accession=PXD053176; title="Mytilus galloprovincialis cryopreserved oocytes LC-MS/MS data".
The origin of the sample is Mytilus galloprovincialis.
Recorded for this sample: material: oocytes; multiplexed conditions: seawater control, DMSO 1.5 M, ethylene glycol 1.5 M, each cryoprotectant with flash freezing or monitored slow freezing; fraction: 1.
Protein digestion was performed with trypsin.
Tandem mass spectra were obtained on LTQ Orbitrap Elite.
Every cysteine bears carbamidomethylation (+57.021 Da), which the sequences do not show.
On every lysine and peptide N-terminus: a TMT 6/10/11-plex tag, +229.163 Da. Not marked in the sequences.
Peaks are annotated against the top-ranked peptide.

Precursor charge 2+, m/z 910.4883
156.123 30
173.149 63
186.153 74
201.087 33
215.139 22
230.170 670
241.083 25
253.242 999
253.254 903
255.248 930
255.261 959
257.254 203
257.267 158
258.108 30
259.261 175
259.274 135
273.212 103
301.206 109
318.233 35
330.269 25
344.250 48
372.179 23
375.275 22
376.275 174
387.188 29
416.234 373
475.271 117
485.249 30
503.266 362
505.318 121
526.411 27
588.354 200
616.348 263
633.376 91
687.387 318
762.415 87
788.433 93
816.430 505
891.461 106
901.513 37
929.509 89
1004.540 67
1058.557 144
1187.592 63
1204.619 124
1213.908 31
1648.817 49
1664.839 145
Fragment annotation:
m/z 376.275: y1 +K
m/z 505.318: y2 +E
m/z 633.376: y3 +Q
m/z 762.415: y4 +E
m/z 891.461: y5 +E
m/z 1004.540: y6 +I
m/z 1204.619: y8 +AE
m/z 301.206: b1 +A
m/z 416.234: b2 +D
m/z 503.266: b3 +S
m/z 616.348: b4 +L
m/z 687.387: b5 +A
m/z 816.430: b6 +E
m/z 929.509: b7 +I
m/z 1058.557: b8 +E
m/z 1187.592: b9 +E
m/z 485.249: b3-H2O
m/z 273.212: a1
m/z 475.271: a3
m/z 588.354: a4
m/z 788.433: a6
m/z 901.513: a7
m/z 372.179: internal EIE
m/z 387.188: internal DSLA
m/z 230.170: tag ion
Top candidate: ADSLAEIEEQEK
Confidence in the match: 0.99
Elemental formula: C72[13C]8H132N16[15N]2O29 | Theoretical neutral mass: 1818.9617 Da | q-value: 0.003 | Organism: Mytilus galloprovincialis | Cleavage: one end was not made by the enzyme | Residues whose order the peaks leave open: none